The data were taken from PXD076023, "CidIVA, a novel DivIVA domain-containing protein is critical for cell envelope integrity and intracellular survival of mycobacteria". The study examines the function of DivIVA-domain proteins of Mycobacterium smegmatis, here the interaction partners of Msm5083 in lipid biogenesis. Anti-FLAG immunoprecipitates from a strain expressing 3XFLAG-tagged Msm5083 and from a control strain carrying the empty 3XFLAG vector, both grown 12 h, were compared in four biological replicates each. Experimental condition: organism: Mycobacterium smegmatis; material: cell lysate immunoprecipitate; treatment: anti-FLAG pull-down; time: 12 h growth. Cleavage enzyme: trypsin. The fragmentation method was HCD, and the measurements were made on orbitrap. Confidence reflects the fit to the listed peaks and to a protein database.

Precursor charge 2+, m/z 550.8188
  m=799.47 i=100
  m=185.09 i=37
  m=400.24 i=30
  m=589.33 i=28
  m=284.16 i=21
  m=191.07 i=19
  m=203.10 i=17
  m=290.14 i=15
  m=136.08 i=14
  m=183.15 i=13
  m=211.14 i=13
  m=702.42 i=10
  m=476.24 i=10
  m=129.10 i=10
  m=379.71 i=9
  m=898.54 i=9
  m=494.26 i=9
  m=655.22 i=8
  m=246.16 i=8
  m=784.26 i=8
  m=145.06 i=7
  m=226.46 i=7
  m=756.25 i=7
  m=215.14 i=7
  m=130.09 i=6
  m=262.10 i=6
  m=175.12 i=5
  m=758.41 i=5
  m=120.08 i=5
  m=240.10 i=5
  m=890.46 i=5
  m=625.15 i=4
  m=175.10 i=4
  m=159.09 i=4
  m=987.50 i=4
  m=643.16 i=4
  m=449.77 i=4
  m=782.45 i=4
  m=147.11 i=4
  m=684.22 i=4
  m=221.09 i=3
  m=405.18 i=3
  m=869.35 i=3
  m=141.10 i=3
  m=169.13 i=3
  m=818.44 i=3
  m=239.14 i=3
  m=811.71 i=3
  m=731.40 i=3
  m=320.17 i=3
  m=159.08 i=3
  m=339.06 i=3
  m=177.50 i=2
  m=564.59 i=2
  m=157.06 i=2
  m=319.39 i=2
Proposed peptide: TTVPLITEAR (secure)
Modifications: none
Error: -0.6 ppm
Explained intensity: 60%
Cleavages seen: 7 of 9
Stretches of unproven order: T7-E8
Peak assignments:
m/z 175.12: y1
m/z 246.16: y2
m/z 476.24: y4
m/z 589.33: y5
m/z 702.42: y6
m/z 799.47: y7
m/z 400.24: y7++
m/z 898.54: y8
m/z 449.77: y8++
m/z 203.10: b2
m/z 782.45: y7-NH3
m/z 185.09: b2-H2O
m/z 284.16: b3-H2O
m/z 175.10: a2
m/z 183.15: int. PL-CO
m/z 211.14: int. PL
m/z 215.14: int. IT